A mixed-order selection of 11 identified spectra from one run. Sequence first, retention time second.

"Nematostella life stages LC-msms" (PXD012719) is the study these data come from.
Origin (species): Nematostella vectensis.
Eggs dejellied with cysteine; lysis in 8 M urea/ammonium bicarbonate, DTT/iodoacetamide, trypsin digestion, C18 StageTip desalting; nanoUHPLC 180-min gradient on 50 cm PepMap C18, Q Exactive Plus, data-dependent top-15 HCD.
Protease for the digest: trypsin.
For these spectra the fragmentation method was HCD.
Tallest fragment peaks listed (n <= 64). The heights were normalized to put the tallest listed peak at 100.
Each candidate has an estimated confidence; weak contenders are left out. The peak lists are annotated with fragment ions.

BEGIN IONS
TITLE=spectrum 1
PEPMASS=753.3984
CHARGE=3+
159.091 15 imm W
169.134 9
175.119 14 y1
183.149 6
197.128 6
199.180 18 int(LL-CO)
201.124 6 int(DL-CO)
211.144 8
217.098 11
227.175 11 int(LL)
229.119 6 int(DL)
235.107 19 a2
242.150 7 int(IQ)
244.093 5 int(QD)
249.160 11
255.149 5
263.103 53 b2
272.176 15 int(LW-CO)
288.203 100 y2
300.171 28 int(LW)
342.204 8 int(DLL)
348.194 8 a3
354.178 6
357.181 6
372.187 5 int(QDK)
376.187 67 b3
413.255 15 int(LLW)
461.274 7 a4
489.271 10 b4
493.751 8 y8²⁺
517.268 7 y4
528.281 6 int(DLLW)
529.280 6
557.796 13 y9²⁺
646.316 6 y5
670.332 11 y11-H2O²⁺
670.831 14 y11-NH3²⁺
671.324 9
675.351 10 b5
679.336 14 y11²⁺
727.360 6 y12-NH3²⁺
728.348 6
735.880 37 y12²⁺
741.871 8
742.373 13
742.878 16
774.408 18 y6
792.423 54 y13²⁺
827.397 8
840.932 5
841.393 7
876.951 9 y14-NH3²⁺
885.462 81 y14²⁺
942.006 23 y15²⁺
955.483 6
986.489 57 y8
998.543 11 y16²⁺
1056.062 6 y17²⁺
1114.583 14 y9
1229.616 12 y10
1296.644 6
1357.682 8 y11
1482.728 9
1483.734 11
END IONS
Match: FDLLWLIQDKPDKENDLR (99%)
tR = 116.0 min

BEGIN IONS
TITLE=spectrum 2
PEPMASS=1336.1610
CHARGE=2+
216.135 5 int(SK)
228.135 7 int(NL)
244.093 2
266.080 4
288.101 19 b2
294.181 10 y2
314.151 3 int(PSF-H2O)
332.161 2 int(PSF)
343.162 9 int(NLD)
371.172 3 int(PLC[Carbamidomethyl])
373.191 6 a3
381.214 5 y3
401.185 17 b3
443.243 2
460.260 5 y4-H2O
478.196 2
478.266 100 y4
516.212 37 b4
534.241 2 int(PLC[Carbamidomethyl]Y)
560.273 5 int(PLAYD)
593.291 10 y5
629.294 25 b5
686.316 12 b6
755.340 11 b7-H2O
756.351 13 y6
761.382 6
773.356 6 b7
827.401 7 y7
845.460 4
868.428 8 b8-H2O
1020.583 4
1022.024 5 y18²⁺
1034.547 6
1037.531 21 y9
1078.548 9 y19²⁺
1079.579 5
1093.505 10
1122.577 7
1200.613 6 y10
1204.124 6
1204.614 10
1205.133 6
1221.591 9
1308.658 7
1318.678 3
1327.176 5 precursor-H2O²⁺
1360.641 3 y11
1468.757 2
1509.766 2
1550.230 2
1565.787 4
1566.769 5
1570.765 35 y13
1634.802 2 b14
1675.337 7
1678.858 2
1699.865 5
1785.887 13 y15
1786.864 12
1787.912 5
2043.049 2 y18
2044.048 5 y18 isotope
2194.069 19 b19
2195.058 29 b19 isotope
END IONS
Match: [Acetyl]-MNLDLGSISKPLC[Carbamidomethyl]YPLAYDPSFK (99%)
tR = 139.9 min

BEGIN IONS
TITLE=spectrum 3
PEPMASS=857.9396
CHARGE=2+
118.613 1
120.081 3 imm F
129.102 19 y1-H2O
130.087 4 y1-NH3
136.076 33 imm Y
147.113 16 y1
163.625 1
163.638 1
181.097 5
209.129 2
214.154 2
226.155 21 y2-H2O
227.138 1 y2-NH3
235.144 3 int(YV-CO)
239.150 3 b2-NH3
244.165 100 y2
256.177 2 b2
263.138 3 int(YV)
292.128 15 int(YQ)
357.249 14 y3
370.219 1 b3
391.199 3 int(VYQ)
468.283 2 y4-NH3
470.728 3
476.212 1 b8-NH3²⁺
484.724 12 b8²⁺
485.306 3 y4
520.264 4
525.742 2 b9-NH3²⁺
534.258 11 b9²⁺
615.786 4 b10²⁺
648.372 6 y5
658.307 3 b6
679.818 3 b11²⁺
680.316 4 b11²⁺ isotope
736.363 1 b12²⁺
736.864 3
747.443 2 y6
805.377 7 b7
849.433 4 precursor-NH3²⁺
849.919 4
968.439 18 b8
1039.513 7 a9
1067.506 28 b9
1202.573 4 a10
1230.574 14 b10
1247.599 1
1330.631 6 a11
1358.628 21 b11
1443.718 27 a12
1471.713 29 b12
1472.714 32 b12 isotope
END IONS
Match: VRNC[Carbamidomethyl]GAFYVYQLPK (99%)
tR = 76.4 min

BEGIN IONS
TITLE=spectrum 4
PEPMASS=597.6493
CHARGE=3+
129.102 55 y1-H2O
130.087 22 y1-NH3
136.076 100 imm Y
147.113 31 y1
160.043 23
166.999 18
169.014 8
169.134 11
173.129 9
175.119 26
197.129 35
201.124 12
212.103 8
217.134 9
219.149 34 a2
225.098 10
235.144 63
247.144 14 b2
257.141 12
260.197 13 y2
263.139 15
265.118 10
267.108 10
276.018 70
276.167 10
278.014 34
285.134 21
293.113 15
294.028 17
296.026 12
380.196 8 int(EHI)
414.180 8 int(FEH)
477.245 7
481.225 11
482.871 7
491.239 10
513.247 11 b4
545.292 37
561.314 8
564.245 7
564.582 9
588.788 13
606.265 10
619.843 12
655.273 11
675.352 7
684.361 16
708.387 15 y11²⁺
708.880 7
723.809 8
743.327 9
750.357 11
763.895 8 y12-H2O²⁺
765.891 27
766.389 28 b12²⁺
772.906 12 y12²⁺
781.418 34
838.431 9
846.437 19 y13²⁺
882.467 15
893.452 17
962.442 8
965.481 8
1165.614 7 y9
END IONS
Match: VFEHIEKNEELYIK (99%)
tR = 66.5 min

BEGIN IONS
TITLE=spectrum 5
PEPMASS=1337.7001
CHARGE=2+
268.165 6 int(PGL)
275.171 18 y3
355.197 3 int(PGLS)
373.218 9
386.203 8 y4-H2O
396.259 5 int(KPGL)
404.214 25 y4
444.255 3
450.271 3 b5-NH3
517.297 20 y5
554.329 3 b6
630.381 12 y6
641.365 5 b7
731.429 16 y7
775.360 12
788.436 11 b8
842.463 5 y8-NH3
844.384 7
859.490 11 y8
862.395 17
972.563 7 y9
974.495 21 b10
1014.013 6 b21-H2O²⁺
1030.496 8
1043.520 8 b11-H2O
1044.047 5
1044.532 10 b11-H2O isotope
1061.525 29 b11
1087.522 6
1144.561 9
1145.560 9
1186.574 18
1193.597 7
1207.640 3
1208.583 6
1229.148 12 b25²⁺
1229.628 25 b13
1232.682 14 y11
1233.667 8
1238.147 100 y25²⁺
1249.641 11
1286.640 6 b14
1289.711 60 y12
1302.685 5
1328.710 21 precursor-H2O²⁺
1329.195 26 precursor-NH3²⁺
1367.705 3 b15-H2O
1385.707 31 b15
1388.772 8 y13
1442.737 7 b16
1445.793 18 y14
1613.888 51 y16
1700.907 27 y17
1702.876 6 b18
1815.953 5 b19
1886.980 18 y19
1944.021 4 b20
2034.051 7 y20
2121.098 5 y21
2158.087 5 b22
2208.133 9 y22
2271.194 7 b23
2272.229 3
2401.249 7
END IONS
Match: AKPGLSSFGESPAGVGPYLQTLIEGAK (90%)
tR = 120.7 min

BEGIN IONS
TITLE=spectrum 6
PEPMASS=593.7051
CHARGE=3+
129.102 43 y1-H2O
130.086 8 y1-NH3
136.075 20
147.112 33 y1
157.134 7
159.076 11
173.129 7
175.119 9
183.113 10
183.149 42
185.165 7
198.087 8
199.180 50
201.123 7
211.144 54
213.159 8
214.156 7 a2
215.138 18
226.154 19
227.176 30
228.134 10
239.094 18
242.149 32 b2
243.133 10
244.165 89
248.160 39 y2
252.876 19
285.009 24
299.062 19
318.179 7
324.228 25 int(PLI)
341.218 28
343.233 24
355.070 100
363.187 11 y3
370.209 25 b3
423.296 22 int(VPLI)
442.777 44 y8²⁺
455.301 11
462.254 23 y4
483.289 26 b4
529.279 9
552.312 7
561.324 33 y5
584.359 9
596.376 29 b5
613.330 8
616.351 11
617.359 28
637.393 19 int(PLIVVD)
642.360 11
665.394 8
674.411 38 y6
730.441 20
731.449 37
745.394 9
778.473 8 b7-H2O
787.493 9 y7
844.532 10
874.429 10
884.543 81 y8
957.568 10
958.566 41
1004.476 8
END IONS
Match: LQQILLSVPLIVVDTK (99%)
tR = 132.8 min

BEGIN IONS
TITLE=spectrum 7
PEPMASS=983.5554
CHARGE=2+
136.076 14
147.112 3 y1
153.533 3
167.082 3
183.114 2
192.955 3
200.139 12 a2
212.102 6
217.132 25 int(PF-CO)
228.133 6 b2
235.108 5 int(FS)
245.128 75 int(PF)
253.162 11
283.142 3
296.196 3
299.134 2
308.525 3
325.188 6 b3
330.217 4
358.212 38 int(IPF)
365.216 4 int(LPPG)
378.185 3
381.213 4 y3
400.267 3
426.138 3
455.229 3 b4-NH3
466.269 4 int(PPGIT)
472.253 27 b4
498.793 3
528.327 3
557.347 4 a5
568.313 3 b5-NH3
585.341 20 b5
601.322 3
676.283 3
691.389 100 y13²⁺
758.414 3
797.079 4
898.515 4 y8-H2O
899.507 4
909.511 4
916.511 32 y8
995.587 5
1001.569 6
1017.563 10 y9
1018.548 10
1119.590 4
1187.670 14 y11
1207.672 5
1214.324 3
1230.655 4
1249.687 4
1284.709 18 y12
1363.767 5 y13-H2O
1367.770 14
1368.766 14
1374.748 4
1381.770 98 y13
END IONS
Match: NIPFLPPGITPPLLDFSK (99%)
tR = 150.0 min

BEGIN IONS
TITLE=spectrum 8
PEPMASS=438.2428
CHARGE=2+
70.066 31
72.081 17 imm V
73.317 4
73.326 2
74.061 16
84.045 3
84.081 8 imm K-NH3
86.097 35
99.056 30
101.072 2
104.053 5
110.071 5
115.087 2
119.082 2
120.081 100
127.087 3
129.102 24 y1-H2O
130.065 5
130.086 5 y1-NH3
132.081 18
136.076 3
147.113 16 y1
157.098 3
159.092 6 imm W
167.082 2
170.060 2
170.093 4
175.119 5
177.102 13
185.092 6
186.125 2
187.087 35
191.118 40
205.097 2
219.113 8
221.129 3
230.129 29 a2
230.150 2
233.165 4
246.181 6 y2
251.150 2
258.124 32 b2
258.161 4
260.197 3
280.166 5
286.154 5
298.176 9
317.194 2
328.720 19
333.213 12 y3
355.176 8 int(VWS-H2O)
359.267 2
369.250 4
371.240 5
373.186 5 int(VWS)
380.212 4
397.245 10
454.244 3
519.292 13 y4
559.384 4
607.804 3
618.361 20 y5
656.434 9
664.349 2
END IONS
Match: AWVWSVK (99%)
tR = 84.9 min

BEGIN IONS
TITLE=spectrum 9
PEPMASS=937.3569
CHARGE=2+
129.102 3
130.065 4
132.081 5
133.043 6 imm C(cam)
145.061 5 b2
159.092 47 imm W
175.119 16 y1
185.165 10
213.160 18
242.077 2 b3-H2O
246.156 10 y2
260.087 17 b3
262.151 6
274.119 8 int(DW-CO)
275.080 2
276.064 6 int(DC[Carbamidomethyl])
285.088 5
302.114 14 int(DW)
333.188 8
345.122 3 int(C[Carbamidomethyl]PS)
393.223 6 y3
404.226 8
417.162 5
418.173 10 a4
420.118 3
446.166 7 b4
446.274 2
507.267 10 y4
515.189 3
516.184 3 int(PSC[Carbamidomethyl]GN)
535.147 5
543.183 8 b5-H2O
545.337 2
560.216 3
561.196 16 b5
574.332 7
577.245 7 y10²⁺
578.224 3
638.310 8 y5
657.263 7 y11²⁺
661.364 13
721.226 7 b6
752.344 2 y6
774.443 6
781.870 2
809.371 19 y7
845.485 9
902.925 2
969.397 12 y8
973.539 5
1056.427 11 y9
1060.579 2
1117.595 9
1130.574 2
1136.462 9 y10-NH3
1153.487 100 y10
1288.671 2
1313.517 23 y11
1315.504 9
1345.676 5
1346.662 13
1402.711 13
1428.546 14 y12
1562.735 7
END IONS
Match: SGDWDC[Carbamidomethyl]PSC[Carbamidomethyl]GNMNFAR (99%)
tR = 79.7 min

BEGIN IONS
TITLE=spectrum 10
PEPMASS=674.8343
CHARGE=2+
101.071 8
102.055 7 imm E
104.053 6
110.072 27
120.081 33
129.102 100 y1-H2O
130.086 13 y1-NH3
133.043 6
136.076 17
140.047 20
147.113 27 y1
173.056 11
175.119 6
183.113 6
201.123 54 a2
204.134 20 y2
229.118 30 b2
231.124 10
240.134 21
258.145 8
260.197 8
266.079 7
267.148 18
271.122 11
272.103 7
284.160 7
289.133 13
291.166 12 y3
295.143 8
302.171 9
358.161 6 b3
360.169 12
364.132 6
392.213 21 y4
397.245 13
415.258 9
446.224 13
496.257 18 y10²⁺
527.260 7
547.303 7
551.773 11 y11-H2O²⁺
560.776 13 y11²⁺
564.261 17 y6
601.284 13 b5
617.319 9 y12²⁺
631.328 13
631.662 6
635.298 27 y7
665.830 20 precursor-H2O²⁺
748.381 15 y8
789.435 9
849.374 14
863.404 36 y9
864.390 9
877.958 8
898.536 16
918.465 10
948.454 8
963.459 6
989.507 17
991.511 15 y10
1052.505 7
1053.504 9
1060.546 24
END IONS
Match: DLEKDIAGDTSGK (99%)
tR = 57.4 min

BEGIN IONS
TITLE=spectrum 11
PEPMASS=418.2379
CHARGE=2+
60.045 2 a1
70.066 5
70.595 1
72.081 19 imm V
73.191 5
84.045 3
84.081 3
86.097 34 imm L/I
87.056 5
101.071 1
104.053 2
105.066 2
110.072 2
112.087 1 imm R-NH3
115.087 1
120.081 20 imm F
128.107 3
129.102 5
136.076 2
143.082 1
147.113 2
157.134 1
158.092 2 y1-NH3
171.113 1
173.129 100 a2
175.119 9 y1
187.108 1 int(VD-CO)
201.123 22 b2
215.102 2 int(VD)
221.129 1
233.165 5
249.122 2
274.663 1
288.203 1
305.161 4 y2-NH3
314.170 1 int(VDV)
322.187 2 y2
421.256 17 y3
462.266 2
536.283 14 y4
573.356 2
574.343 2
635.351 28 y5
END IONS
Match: SIVDVFR (99%)
tR = 85.9 min